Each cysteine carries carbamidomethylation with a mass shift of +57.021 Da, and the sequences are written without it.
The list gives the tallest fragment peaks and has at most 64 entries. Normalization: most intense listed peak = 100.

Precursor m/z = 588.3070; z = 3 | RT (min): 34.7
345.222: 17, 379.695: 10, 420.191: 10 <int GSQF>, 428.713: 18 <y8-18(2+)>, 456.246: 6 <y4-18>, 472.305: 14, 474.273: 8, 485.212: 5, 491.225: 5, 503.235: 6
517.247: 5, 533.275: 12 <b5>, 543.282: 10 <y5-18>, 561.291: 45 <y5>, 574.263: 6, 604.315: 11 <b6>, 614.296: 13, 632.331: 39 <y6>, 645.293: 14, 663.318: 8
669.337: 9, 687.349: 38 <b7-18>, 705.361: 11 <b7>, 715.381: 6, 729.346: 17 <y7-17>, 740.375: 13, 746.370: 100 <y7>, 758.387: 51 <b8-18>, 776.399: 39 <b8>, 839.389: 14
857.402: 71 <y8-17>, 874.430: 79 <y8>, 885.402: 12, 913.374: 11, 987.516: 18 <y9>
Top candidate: LGSQFATAIQNASETPK
Probability correct: 99%
Theoretical neutral mass: 1761.8897 Da | Precursor mass error: +5.4 ppm | Backbone bonds with an ion: 8 of 16 | Order not shown by the fragments: L1-F5, S13-K17

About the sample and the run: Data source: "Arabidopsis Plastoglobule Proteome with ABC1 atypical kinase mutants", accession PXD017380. The sample under study is from Arabidopsis thaliana. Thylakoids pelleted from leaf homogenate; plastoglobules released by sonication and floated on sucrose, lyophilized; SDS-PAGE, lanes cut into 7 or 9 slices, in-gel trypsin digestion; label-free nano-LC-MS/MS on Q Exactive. Conditions of this sample: strain: Col-0; time: 2.5 weeks growth; medium: soil, 16 hour photoperiod. Digest: trypsin. Measurements were performed with Q Exactive as the instrument.